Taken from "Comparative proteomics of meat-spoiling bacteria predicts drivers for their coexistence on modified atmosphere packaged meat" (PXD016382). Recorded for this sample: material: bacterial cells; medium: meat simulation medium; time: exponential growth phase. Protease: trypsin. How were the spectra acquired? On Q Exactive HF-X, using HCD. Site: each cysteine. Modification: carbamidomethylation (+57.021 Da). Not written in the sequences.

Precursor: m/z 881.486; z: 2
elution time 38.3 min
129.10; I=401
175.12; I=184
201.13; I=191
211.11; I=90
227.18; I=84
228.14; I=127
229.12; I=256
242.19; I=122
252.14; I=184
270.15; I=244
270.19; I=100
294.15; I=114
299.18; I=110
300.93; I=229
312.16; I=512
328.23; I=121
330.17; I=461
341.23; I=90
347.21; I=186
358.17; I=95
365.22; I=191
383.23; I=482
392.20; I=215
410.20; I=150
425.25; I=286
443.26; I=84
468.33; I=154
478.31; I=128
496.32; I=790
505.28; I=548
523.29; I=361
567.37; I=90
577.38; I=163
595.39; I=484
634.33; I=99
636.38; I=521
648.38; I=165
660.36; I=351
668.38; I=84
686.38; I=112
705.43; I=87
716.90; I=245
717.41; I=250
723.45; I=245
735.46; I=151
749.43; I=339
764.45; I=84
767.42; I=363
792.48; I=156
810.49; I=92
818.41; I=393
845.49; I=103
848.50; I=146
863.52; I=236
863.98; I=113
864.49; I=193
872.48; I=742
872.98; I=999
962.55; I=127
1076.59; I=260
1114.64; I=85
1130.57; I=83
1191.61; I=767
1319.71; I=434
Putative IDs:
  EVTIKDNNVTSTIATR	near certain
Measured neutral mass: 1760.957 Da
Labelled peaks:
m/z 175.12: y1 +R
m/z 347.21: y3 +AT
m/z 648.38: y6 +STI
m/z 749.43: y7 +T
m/z 848.50: y8 +V
m/z 962.55: y9 +N
m/z 1076.59: y10 +N
m/z 1191.61: y11 +D
m/z 1319.71: y12 +K
m/z 660.36: y12^2+
m/z 716.90: y13^2+ +I
m/z 767.42: y14^2+ +T
m/z 229.12: b2 +EV
m/z 330.17: b3 +T
m/z 443.26: b4 +I
m/z 686.38: b6 +KD
m/z 211.11: b2-18
m/z 312.16: b3-18
m/z 425.25: b4-18
m/z 668.38: b6-18
m/z 201.13: a2
m/z 872.48: p-18^2+
m/z 872.98: p-17^2+
m/z 717.41: y13^2+ isotope